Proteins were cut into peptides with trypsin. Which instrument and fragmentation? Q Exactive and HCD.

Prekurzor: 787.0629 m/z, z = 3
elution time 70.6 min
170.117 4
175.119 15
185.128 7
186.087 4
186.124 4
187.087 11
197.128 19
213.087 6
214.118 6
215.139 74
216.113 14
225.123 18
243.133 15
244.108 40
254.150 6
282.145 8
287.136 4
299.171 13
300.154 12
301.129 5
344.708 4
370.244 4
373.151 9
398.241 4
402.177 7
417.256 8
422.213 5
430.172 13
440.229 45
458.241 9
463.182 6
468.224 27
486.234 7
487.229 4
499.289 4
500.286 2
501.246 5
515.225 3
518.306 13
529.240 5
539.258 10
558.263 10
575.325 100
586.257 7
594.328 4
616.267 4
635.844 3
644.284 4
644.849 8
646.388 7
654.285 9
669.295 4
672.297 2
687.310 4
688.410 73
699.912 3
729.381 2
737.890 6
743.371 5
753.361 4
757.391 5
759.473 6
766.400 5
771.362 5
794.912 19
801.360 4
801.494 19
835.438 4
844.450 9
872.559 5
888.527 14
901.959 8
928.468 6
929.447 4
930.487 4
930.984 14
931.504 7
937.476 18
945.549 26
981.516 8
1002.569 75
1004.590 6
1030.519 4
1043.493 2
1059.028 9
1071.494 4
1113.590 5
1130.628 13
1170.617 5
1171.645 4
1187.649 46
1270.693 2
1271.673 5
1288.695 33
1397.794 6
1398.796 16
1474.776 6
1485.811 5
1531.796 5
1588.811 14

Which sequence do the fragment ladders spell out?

Precursor m/z = 787.0629, charge = 3+, neutral mass = 2358.167 Da.

The y ladder begins at 19.018 (water plus a proton) and is read from the C-terminus:
y1 175.119: +156.101 = R
y? 417.256: +242.137 = tentatively E + L/I, or K + N, order unknown
y? 518.306: +101.050 = T
y? 575.325: +57.019 = G
y? 688.410: +113.085 = L/I
y? 801.494: +113.084 = L/I
y? 888.527: +87.033 = S
y? 945.549: +57.022 = G
y? 1002.569: +57.020 = G
y? 1130.628: +128.059 = Q
y? 1187.649: +57.021 = G
y? 1288.695: +101.046 = T
y? 1474.776: +186.081 = W
y? 1531.796: +57.020 = G
y? 1588.811: +57.015 = G
From the last y ion to the intact peptide (MH+): 770.36 = an open gap

b ladder from the N-terminus, baseline proton = 1.007:
b2 243.133: +242.126 = tentatively E + L/I, or K + N, order unknown
b3 300.154: +57.021 = G
b4 486.234: +186.080 = W
b? 672.297: +186.063 = tentatively W, or A + D, or E + G, order unknown
b? 771.362: +99.065 = V
b? 1071.494: +300.132 = tentatively H + Y, or N + W, order unknown

These steps get as far as <242.126>GW<186.063>VGGWTGQGGSLLGT<242.137>R, leaving the gaps open. Read L as L or I.

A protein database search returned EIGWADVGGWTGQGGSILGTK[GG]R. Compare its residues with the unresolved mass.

EI accounts for the 242.126 gap (calc. 242.127).
AD accounts for the 186.063 gap (calc. 186.064).
K[GG] accounts for the 242.137 gap (calc. 242.138).
Whole peptide: calculated 2358.172 Da, measured 2358.167.

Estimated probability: 0.99
Ions assigned:
| m/z | ion |
|---|---|
| 175.119 | y1 |
| 186.087 | int. GQ |
| 214.118 | int. VGG |
| 215.139 | a2 |
| 216.113 | int. GW-28 |
| 225.123 | b2-18 |
| 243.133 | b2 |
| 244.108 | int. GW |
| 282.145 | b3-18 |
| 287.136 | int. TGQ |
| 300.154 | b3 |
| 301.129 | int. GGW |
| 344.708 | y5^2 |
| 373.151 | int. WAD |
| 402.177 | int. GGWT |
| 417.256 | y2 |
| 430.172 | int. GWAD |
| 458.241 | a4 |
| 468.224 | b4-18 |
| 486.234 | b4 |
| 518.306 | y3 |
| 539.258 | b5-18 |
| 575.325 | y4 |
| 594.328 | y11^2 |
| 635.844 | y12-18^2 |
| 644.849 | y12^2 |
| 654.285 | b6-18 |
| 672.297 | b6 |
| 688.410 | y5 |
| 729.381 | y13-17^2 |
| 737.890 | y13^2 |
| 743.371 | a7 |
| 753.361 | b7-18 |
| 757.391 | y14-18^2 |
| 766.400 | y14^2 |
| 771.362 | b7 |
| 794.912 | y15^2 |
| 801.494 | y6 |
| 835.438 | y16-18^2 |
| 844.450 | y16^2 |
| 888.527 | y7 |
| 901.959 | y17^2 |
| 928.468 | y18-18^2 |
| 937.476 | y18^2 |
| 945.549 | y8 |
| 1002.569 | y9 |
| 1030.519 | y19^2 |
| 1043.493 | a10 |
| 1059.028 | y20^2 |
| 1071.494 | b10 |
| 1113.590 | y10-17 |
| 1130.628 | y10 |
| 1170.617 | y11-17 |
| 1187.649 | y11 |
| 1270.693 | y12-18 |
| 1271.673 | y12-17 |
| 1288.695 | y12 |
| 1474.776 | y13 |
| 1531.796 | y14 |
| 1588.811 | y15 |